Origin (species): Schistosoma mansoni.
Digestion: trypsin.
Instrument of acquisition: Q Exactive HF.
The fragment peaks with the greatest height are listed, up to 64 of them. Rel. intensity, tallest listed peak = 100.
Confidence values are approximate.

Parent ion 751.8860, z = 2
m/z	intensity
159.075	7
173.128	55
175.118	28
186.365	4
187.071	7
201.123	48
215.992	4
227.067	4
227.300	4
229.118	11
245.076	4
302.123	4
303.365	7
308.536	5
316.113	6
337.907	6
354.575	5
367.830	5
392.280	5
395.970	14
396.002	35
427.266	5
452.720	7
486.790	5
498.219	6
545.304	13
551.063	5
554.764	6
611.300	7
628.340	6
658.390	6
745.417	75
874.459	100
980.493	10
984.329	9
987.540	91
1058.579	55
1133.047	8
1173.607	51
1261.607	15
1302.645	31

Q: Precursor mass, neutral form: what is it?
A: With 1.00728 as the proton mass, (m/z − 1.00728) × 2 = 1501.757 Da.

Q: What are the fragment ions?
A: 175.118 y1 +R, 545.304 y4 +QIE, 658.390 y5 +L, 745.417 y6 +S, 874.459 y7 +E, 987.540 y8 +L, 1058.579 y9 +A, 1173.607 y10 +D, 1302.645 y11 +E, 201.123 b2 +SL, 498.219 b5-H2O, 611.300 b6-H2O, 173.128 a2, 159.075 internal-DA-CO, 187.071 internal-DA, 227.067 internal-ED-H2O, 245.076 internal-ED, 316.113 internal-EDA

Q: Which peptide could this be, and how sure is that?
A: SLEDALESLQIER (99%)

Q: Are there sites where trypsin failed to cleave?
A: Zero.

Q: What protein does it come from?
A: Bicaudal D-like protein (G4V630), residues 225 to 237.

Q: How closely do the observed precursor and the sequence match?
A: The error is -3.3 ppm, given a calculated m/z of 751.8885.

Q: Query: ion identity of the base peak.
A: m/z 874.459 is y7: the last 7 residues (ESLQIER), charge 1+.